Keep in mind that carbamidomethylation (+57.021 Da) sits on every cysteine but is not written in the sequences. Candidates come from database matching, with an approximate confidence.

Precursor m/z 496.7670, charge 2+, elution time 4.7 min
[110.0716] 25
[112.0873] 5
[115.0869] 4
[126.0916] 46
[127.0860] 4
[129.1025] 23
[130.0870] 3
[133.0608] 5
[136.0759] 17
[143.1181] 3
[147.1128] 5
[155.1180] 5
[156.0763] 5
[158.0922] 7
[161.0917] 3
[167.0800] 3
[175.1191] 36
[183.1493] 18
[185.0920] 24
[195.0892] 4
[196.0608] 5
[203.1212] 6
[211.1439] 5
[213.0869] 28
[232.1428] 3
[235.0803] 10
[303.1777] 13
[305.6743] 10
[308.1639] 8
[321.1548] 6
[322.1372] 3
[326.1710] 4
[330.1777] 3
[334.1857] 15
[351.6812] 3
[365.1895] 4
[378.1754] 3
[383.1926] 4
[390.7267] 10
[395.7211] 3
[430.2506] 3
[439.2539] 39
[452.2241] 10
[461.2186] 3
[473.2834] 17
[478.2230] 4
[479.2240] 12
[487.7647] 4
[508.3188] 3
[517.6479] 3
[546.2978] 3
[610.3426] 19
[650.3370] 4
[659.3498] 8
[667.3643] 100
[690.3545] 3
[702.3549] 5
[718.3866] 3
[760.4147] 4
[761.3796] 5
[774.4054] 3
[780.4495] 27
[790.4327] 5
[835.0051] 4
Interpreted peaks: 110.0716 [H immonium], 112.0873 [R-NH3 immonium], 126.0916 [K(ac)-NH3 immonium], 143.1181 [K(ac) immonium], 158.0922 [y1-NH3], 175.1191 [y1], 183.1493 [internal PI-CO], 185.0920 [a2], 195.0892 [internal GH], 211.1439 [internal PI], 213.0869 [b2], 303.1777 [y3], 305.6743 [y5^2], 308.1639 [b3-H2O], 326.1710 [b3], 334.1857 [y6^2], 365.1895 [b7-H2O^2], 383.1926 [b4], 390.7267 [y7^2], 439.2539 [y8^2], 473.2834 [y4], 487.7647 [precursor-H2O^2], 610.3426 [y5], 650.3370 [y6-NH3], 667.3643 [y6], 690.3545 [b6], 780.4495 [y7]
Best candidate: DPIGHK(ac)GAR, probability 99%
Modifications: acetylation on K6 | Theoretical neutral mass: 991.5199 Da | Precursor mass error: -0.5 ppm | Share of listed intensity explained: 70% | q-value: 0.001 | Protein match: Ribonuclease E (SCO2599, Q9L1H8) | Position in protein: 666-674

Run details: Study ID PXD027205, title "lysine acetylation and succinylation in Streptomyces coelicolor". This one is from Streptomyces coelicolor. Mycelium from TSB with 50 mM glucose was lysed in urea buffer with deacetylase inhibitors, TCA-precipitated and trypsin-digested. Acetyl- or succinyl-lysine peptides were enriched with antibody beads and run by nanoLC-MS/MS, data-dependent top 20, on a Q Exactive Orbitrap. Sample details: strain: M145; material: mycelium cells; medium: TSB with 50 mM glucose; time: log phase, 2 days. Digestion: trypsin. Instrument and fragmentation method: Q Exactive HF-X, HCD.